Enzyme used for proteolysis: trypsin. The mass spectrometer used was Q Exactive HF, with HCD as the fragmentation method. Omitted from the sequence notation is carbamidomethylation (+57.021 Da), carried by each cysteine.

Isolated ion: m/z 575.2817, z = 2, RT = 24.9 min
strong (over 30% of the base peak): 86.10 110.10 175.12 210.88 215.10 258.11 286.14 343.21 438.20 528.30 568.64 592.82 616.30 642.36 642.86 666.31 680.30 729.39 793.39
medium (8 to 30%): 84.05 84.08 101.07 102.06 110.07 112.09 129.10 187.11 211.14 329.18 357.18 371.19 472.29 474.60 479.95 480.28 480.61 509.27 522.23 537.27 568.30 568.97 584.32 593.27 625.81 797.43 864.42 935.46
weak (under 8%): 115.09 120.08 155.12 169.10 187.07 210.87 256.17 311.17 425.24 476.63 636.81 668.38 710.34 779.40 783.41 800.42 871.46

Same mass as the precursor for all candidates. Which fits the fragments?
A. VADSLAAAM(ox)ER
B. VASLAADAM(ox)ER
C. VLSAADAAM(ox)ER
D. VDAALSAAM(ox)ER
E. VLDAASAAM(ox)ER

Candidate D. Matched ions (b and y): 5 for A, 2 for B, 3 for C, 10 for D and 4 for E.

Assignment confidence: secure
Peak assignments: 84.05 = Imm-E-18, 86.10 = Imm-L/I, 102.06 = Imm-E, 112.09 = Imm-R-17, 175.12 = y(1), 187.11 = a(2), 215.10 = b(2), 256.17 = internal-AAL, 258.11 = internal-DAA, 286.14 = b(3), 329.18 = a(4), 357.18 = b(4), 371.19 = internal-DAAL, 522.23 = y(4), 593.27 = y(5), 616.30 = y(6)-64, 680.30 = y(6), 729.39 = y(7)-64, 793.39 = y(7), 800.42 = y(8)-64, 864.42 = y(8), 871.46 = y(9)-64, 935.46 = y(9)